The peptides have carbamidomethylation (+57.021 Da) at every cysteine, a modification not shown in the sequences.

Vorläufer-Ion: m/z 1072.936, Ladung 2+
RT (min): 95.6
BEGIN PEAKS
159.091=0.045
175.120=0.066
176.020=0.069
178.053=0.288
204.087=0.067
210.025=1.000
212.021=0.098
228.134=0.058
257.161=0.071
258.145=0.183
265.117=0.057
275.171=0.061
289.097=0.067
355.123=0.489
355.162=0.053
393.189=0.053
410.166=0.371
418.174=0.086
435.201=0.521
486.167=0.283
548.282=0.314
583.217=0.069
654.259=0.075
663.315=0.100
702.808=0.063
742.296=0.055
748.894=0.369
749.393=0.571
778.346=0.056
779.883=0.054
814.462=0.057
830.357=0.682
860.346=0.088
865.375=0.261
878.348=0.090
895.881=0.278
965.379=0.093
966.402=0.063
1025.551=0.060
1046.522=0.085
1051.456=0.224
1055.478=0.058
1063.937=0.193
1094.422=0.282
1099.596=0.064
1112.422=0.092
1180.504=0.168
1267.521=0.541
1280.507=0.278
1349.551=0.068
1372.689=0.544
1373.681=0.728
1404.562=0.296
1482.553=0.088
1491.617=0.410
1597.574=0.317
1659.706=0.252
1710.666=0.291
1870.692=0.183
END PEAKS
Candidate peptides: {"[Gln->pyro-Glu]-QQDMPASHSEWSDDICQK": "confident"}
PTMs: cyclisation to pyroglutamate on the N-terminus; Cleavages seen: 14 of 17; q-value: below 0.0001; From protein: Aluminum tubes, isoform G (alt, Q960Y8); Residues: 331-348
Peaks accounted for:
BEGIN PEAKS
159.091=0.045 <imm(W)>
175.120=0.066 <?>
176.020=0.069 <?>
178.053=0.288 <?>
204.087=0.067 <?>
210.025=1.000 <?>
212.021=0.098 <?>
228.134=0.058 <?>
257.161=0.071 <y2-H2O>
258.145=0.183 <y2-NH3>
265.117=0.057 <?>
275.171=0.061 <y2>
289.097=0.067 <internal CQ>
355.123=0.489 <b3>
355.162=0.053 <?>
393.189=0.053 <internal PASH>
410.166=0.371 <?>
418.174=0.086 <y3-NH3>
435.201=0.521 <y3>
486.167=0.283 <b4>
548.282=0.314 <y4>
583.217=0.069 <b5>
654.259=0.075 <b6>
663.315=0.100 <y5>
702.808=0.063 <y11²⁺>
742.296=0.055 <?>
748.894=0.369 <?>
749.393=0.571 <?>
778.346=0.056 <y6>
779.883=0.054 <?>
814.462=0.057 <?>
830.357=0.682 <y14²⁺>
860.346=0.088 <b8-H2O>
865.375=0.261 <y7>
878.348=0.090 <b8>
895.881=0.278 <y15²⁺>
965.379=0.093 <b9>
966.402=0.063 <?>
1025.551=0.060 <?>
1046.522=0.085 <?>
1051.456=0.224 <y8>
1055.478=0.058 <?>
1063.937=0.193 <precursor-H2O²⁺>
1094.422=0.282 <b10>
1099.596=0.064 <?>
1112.422=0.092 <?>
1180.504=0.168 <y9>
1267.521=0.541 <y10>
1280.507=0.278 <b11>
1349.551=0.068 <?>
1372.689=0.544 <?>
1373.681=0.728 <?>
1404.562=0.296 <y11>
1482.553=0.088 <b13>
1491.617=0.410 <y12>
1597.574=0.317 <b14>
1659.706=0.252 <y14>
1710.666=0.291 <b15>
1870.692=0.183 <b16>
END PEAKS

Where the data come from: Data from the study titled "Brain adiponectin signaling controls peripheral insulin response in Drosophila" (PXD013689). Organism(s): Drosophila melanogaster. Recorded for this sample: material: whole larvae lysate; extract: anti-Myc immunoprecipitation. The enzyme used for digestion was trypsin. Instrument | Q Exactive.